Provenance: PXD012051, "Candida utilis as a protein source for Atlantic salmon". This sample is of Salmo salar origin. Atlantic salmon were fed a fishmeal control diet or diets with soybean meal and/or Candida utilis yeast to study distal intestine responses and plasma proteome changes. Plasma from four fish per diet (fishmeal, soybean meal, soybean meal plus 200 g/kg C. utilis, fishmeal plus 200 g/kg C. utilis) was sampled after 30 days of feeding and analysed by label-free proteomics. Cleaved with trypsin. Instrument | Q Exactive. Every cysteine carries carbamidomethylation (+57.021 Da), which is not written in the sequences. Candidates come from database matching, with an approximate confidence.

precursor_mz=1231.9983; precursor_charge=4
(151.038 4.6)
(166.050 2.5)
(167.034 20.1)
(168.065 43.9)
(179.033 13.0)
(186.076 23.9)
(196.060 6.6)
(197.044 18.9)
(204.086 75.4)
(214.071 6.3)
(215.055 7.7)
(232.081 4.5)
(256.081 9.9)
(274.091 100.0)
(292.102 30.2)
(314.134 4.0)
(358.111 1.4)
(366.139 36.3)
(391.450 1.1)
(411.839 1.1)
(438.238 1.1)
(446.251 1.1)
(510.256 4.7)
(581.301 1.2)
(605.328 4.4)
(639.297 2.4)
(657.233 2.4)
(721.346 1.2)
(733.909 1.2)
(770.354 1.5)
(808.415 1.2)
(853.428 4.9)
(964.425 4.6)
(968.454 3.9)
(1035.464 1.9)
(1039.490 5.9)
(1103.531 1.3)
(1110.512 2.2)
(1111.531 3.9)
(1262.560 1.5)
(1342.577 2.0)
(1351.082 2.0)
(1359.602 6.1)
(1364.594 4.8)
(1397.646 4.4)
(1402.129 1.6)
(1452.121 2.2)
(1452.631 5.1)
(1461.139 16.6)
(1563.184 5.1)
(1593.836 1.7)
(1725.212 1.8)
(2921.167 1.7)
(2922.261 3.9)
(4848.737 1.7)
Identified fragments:
m/z 168.065: HexNAc-2H2O
m/z 186.076: HexNAc-H2O
m/z 204.086: HexNAc
m/z 274.091: NeuAc-H2O
m/z 292.102: NeuAc
m/z 314.134: b3-H2O
m/z 366.139: HexHexNAc
m/z 510.256: y4
m/z 639.297: y5
m/z 657.233: HexHexNAcNeuAc
m/z 721.346: b6
m/z 853.428: y7
m/z 964.425: b8
m/z 968.454: y8
m/z 1035.464: b9
m/z 1039.490: y9
m/z 1262.560: y22 2+
m/z 1359.602: Y0 2+
m/z 1397.646: y12
m/z 1461.139: Y1 2+
Likeliest peptide: GHHFLEQDAGN(HexNAc4Hex5NeuAc2)DTWAADTIESEFK selected as M+2
Estimated confidence: high, 90%
Chemical formula: C203H304N38O103 | Monoisotopic mass: 4921.9718 Da | Explained intensity: 71% | Bonds covered: 10 of 23 | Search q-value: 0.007 | Precursor neutral mass: 4923.964 Da (M+2 peak) | Order not shown by the fragments: G1-H2, H3-E6, Q7-D8, G10-D12, T13-A15, T18-I19, S21-K24